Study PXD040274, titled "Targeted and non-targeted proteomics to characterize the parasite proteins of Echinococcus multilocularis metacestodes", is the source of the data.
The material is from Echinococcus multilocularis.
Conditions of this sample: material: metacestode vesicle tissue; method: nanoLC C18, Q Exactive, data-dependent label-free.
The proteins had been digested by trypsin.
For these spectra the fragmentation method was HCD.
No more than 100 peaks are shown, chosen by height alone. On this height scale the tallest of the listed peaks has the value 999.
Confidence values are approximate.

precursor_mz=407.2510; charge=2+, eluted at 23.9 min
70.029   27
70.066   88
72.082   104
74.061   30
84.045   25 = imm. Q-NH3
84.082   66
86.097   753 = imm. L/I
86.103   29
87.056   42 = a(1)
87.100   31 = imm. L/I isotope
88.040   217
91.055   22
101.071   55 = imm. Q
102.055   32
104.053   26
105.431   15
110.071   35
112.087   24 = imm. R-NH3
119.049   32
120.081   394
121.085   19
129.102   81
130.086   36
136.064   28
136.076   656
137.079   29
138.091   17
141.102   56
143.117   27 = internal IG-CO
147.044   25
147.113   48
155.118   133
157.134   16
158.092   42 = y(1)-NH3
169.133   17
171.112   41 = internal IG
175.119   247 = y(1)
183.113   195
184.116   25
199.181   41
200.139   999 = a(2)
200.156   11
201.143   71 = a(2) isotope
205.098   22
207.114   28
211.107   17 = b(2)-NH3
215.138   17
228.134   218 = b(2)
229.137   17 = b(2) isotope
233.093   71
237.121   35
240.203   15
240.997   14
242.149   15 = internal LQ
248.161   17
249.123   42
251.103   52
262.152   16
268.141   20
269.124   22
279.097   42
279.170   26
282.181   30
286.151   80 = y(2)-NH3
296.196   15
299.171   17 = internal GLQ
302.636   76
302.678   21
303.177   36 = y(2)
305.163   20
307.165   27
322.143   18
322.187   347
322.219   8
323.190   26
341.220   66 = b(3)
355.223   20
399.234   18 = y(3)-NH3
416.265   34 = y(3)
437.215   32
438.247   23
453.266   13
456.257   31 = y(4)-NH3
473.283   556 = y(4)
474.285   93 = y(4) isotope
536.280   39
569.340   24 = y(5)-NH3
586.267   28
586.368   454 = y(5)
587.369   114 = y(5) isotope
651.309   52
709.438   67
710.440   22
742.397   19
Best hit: NLIGLQR (99%)
Modifications: none
Elemental formula: C35H64N12O10
Calculated mass: 812.4868 Da
Backbone bonds with an ion: 5 of 6
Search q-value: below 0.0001
Protein: Mitochondrial carrier 2 (EmuJ_000505100, A0A068Y6G6)
Species: Echinococcus multilocularis
Observed mass: 812.487 Da